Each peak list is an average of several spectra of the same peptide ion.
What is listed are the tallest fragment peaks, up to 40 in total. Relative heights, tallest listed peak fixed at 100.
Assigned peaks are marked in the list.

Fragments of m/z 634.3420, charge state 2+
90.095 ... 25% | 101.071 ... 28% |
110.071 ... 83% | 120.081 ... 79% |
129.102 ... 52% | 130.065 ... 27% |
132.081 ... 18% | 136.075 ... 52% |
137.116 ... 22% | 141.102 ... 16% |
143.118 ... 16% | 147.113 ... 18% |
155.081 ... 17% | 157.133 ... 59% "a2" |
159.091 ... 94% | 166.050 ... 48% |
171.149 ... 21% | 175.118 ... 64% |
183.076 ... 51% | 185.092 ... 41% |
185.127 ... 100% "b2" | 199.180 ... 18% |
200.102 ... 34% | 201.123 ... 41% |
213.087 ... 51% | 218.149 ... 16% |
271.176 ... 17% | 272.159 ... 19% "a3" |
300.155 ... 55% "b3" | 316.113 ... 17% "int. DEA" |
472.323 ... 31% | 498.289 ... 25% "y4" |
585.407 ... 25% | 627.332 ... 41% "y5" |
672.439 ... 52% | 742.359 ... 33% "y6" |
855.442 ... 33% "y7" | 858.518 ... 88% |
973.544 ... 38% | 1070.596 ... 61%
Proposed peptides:
1. LADLLDEALER[+10.0083] | 99%
Chemical formula: C48[13C]6H92N10[15N]4O20; Calculated mass: 1266.6695 Da; Explained intensity: 23%; Bond coverage: 6 of 10; Protein's organism: Escherichia coli; Stretches of unproven order: L1-A2, A8-R11

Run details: This one is from Escherichia coli. Fragmentation was done with HCD.